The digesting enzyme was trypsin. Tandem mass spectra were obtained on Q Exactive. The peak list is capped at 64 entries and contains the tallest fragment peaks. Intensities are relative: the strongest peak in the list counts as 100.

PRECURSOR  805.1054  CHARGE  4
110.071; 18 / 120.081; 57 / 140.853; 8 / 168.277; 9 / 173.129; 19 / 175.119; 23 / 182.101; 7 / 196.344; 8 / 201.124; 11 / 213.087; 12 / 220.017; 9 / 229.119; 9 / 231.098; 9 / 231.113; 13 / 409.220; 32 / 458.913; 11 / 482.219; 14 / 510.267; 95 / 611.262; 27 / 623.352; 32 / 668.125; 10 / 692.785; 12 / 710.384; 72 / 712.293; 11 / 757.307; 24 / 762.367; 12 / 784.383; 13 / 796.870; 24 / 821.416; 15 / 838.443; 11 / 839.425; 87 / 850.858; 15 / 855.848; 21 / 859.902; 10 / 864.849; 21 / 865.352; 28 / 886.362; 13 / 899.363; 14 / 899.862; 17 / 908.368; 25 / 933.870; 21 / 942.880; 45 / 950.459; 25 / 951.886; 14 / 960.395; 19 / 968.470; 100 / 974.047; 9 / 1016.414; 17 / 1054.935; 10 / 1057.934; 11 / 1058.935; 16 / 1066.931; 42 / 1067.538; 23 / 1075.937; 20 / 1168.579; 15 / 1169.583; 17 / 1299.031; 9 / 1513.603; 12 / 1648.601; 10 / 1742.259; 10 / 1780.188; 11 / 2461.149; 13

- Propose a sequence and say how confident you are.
  LAC(cam)HEFSDEGTHESQSSFTVEESITSFR - 0.99

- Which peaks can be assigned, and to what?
  968.470 is y8 | 510.267 is y4 | 839.425 is y7 | 710.384 is y6 | 120.081 is Imm-F | 942.880 is b17-H2O(2+) | 1066.931 is b19-H2O(2+) | 409.220 is y3 | 623.352 is y5 | 865.352 is b15(2+)+i | 611.262 is b5 | 950.459 is y8-H2O | 908.368 is b16(2+) | 757.307 is b13(2+) | 1067.538 is y9 | 175.119 is y1 | 855.848 is b15-H2O(2+) | 864.849 is b15(2+) | 1075.937 is b19(2+) | 960.395 is b8 | 173.129 is TV-CO internal | 110.071 is Imm-H | 899.862 is b16-NH3(2+) | 1169.583 is y10+i | 1016.414 is b18-H2O(2+) | 1168.579 is y10 | 821.416 is y7-H2O | 899.363 is b16-H2O(2+) | 482.219 is b4 | 951.886 is b17(2+) | 1513.603 is b13 | 692.785 is b12(2+) | 201.124 is TV internal | 229.119 is VE internal

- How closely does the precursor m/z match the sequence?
  Since the calculated m/z is 805.1058, the error works out to -0.5 ppm.

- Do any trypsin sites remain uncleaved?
  None.

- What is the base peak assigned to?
  Ion: y8. m/z: 968.470. Corresponds to the last 8 residues (EESITSFR), charge 1+.